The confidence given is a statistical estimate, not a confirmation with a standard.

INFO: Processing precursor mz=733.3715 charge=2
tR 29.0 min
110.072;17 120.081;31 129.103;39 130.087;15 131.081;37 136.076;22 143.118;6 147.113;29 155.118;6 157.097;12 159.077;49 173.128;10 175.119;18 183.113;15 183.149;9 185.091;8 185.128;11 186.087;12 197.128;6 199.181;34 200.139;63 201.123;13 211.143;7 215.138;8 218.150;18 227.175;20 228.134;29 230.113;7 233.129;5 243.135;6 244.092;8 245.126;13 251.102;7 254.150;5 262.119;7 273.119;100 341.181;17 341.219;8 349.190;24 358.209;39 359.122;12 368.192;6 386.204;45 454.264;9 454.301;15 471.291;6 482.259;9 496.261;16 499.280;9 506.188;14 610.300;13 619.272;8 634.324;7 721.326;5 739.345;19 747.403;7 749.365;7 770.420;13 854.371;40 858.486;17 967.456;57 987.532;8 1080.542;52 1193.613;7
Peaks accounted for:
147.113 y1 +K
218.150 y2 +A
349.190 y3 +M
496.261 y4 +F
610.300 y5 +N
739.345 y6 +E
854.371 y7 +D
967.456 y8 +L
1080.542 y9 +L
159.077 b2 +SA
273.119 b3 +N
386.204 b4 +I
129.103 y1-18
130.087 y1-17
200.139 y2-18
201.123 y2-17
368.192 b4-18
482.259 b5-17
131.081 a2
245.126 a3
358.209 a4
186.087 internal AN
199.181 internal IL-28
227.175 internal IL
228.134 internal NI
244.092 internal EN
262.119 internal NF
341.219 internal NIL
359.122 internal DEN
454.301 internal NILL
506.188 internal DENF
120.081 immonium F
Call: SANILLDENFMAK (very high, 99%)
Modifications: none
Molecular formula: C64H104N16O21S
Precursor mass error: +0.1 ppm
Matched intensity: 74%
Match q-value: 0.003
Order not shown by the fragments: S1-A2

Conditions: Cleaved with trypsin. These spectra were measured on Q Exactive.